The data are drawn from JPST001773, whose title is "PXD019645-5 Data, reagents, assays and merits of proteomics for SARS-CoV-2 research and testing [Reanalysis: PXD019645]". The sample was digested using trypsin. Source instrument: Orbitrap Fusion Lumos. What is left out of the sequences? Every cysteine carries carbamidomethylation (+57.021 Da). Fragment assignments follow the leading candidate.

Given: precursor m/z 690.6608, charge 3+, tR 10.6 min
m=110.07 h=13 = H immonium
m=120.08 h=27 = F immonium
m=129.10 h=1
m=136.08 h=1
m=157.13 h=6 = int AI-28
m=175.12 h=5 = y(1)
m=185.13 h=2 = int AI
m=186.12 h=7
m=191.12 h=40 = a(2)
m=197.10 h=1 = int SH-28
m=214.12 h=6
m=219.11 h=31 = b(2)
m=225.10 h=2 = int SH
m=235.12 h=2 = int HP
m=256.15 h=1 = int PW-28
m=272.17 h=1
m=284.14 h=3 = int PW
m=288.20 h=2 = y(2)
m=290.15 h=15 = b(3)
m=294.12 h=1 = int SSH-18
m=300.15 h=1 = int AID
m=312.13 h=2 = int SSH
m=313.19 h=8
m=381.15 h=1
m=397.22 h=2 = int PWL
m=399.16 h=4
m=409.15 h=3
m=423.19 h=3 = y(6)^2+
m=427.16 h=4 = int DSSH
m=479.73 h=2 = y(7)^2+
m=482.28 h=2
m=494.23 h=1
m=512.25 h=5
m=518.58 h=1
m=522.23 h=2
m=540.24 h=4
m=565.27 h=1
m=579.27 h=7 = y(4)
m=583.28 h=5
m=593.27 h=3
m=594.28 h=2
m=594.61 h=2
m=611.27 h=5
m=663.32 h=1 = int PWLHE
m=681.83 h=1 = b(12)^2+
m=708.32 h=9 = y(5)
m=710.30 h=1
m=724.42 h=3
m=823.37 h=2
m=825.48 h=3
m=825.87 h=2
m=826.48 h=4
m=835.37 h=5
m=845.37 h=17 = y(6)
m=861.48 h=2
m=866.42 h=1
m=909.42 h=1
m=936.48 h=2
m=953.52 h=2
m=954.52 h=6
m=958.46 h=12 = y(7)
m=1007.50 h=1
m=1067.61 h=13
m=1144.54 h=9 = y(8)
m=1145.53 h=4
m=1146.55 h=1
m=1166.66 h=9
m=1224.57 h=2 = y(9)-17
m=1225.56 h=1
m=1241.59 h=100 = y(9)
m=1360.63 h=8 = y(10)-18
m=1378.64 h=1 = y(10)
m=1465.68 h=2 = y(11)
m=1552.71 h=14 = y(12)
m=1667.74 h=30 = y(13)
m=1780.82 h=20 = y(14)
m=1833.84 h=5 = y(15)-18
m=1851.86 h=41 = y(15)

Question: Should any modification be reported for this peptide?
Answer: No, nothing to report.

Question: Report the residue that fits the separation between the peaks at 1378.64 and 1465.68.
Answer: The gap equals 87.04 and corresponds to serine (S), which has a residue mass of 87.03.

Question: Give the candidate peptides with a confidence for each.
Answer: AFAIDSSHPWLHECMIR
Est. probability: 99%

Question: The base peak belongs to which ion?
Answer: The peak at m/z 1241.59 is assigned to y(9), which represents the last 9 residues (PWLHECMIR), charge 1+.